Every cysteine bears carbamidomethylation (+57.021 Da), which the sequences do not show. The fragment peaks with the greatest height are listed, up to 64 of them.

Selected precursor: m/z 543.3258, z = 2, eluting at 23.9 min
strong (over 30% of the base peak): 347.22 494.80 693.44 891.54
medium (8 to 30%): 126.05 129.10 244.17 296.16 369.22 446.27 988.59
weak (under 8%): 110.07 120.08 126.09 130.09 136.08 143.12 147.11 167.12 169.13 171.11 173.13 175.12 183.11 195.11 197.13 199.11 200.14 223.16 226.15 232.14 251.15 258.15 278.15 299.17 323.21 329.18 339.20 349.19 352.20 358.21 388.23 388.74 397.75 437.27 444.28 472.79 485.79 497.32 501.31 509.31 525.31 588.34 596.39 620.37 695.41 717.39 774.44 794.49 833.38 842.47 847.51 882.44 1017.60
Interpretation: PPPTPVKPPR
Reliability: 99%
PTMs: none; Formula: C51H84N14O12; Calculated monoisotopic mass: 1084.6393 Da; Matched intensity: 67%; Backbone bonds with an ion: 8 of 9; Observed mass: 1084.637 Da; Stretches of unproven order: none
Identified fragments: a2+ at 167.12; int. PV-CO at 169.13; int. PT-CO at 171.11; y1+ at 175.12; b2+ at 195.11; int. PV at 197.13; int. PT at 199.11; int. KP at 226.15; int. PPT-H2O at 278.15; int. PPT at 296.16; int. KPP at 323.21; y6++ at 347.22; y3-NH3+ at 352.20; y3+ at 369.22; y7-H2O++ at 388.74; y7++ at 397.75; y8-H2O++ at 437.27; y8++ at 446.27; y9-H2O++ at 485.79; y9++ at 494.80; y4+ at 497.32; y5+ at 596.39; int. PPTPVK at 620.37; y6+ at 693.44; y7+ at 794.49; y8+ at 891.54; y9+ at 988.59

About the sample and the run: Sample: Homo sapiens. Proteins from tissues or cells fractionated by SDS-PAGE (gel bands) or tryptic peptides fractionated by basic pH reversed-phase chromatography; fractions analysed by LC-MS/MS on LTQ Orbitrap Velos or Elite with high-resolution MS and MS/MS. The sample: clinical group: histologically normal; time: adult; material: prostate; extract: basic reversed-phase peptide fractionation; method: basic reversed-phase fractionation, LTQ Orbitrap Elite; fraction: 24. Peptides were fragmented with HCD.